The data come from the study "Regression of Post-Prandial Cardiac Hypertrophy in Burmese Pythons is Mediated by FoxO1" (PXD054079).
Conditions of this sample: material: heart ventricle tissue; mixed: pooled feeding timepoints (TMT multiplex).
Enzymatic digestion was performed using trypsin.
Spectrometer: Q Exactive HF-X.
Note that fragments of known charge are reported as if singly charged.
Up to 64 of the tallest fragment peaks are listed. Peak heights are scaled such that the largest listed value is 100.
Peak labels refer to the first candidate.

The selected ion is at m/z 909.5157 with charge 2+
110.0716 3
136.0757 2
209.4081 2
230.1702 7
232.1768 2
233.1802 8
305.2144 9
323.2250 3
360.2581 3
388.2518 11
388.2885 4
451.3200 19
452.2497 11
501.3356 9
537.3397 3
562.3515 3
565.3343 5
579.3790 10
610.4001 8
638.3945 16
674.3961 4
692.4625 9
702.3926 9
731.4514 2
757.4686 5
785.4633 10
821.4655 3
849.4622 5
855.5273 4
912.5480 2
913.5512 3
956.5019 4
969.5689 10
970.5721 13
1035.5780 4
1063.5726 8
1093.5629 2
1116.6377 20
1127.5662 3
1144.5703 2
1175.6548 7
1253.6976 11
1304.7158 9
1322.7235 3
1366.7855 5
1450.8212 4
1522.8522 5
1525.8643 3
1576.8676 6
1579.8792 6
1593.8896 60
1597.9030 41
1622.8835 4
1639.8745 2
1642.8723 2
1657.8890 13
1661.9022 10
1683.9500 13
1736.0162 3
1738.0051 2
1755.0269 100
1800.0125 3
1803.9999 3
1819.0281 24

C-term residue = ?
Lysine, i.e. K.

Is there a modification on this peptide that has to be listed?
Yes. Modification entry: a TMTpro tag on the N-terminus, oxidation on M1 and a TMTpro tag on K10.

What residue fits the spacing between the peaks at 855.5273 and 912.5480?
They sit 57.0207 apart, and that matches glycine (G) (residue mass 57.0215).

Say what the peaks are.
110.07 = immonium H, 136.08 = immonium Y, 305.21 = intact tag, 451.32 = y1, 452.25 = b1, 501.34 = b2-CH4SO, 537.34 = a2, 562.35 = y2-NH3, 565.33 = b2, 579.38 = y2, 638.39 = b3-CH4SO, 674.40 = a3, 692.46 = y3, 702.39 = b3, 785.46 = b4-CH4SO, 821.47 = a4, 849.46 = b4, 855.53 = y4, 912.55 = y5, 969.57 = y6, 1116.64 = y7, 1175.65 = b8-CH4SO, 1253.70 = y8, 1366.79 = y9

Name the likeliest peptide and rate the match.
(+304.21)-M(+15.99)LHFGGYLQK(+304.21)
Conf.: high

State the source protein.
Troponin T, cardiac muscle isoform X1 (TNNT2, A0A9F2N9I6), residues 167 to 176.

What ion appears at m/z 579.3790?
It is y2 at m/z 579.3790: the last 2 residues (QK), charge 1+.

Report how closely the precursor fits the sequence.
Theory gives m/z 909.5150; the error is then +0.7 ppm.